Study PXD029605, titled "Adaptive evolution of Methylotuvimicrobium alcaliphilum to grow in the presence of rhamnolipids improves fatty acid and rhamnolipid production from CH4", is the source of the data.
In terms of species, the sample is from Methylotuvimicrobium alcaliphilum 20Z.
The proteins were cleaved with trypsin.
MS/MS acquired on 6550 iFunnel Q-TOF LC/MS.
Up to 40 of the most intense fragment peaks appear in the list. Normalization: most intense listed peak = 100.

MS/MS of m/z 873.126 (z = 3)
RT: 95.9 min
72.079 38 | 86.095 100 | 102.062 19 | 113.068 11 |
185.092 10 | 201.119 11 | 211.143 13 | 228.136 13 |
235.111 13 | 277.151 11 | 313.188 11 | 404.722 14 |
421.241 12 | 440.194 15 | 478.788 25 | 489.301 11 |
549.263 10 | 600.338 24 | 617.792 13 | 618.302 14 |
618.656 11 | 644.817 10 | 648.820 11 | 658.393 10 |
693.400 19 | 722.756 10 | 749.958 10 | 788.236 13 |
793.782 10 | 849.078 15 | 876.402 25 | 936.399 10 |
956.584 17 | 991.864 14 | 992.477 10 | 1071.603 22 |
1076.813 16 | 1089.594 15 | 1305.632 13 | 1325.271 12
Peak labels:
m/z 72.079: imm V
m/z 86.095: imm L/I
m/z 211.143: internal PL
m/z 228.136: internal LN
m/z 235.111: b2+
m/z 313.188: internal ALQ
m/z 478.788: y10++
m/z 489.301: y5+
m/z 549.263: b5+
m/z 600.338: y12++
m/z 956.584: y10+
m/z 992.477: b9+
m/z 1071.603: y11+
m/z 1305.632: b12+
Putative IDs: {"SFSLNSNEILEALQDPLSGIVGSVK": "highly likely"}
Precursor neutral mass: 2616.356 Da | Order not shown by the fragments: S1-F2, S3-N5, S6-I9, L10-A12, P16-I20, V21-K25